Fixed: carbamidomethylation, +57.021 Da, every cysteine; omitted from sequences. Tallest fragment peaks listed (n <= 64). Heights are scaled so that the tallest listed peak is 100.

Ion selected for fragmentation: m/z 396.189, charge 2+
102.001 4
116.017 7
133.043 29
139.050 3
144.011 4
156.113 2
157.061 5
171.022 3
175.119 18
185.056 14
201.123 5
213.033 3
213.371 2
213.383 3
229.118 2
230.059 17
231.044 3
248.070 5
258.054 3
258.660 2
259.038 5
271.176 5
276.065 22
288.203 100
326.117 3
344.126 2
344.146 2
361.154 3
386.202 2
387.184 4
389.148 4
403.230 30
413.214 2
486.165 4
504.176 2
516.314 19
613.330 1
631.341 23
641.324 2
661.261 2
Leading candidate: DAMADIR
Confidence: 85%
Alternative assignments: none
Modifications: none
Calculated monoisotopic mass: 790.3643 Da
Bonds covered: 3 of 6
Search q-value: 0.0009
Protein match: Coiled-coil domain-containing protein 158 (Ccdc158, Q8CDI6)
Organism: Mus musculus
Neutral mass: 790.363 Da
What each peak is: [(288.203, "y2"), (403.230, "y3"), (175.119, "y1"), (271.176, "y2-NH3"), (201.123, "internal DI-CO"), (389.148, "b4"), (387.184, "precursor-H2O(2+)"), (486.165, "b5-H2O"), (361.154, "a4"), (229.118, "internal DI"), (386.202, "y3-NH3"), (504.176, "b5")]

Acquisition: The sample derives from Mus musculus. enzyme=trypsin. Mass spectrometer used: Q Exactive HF.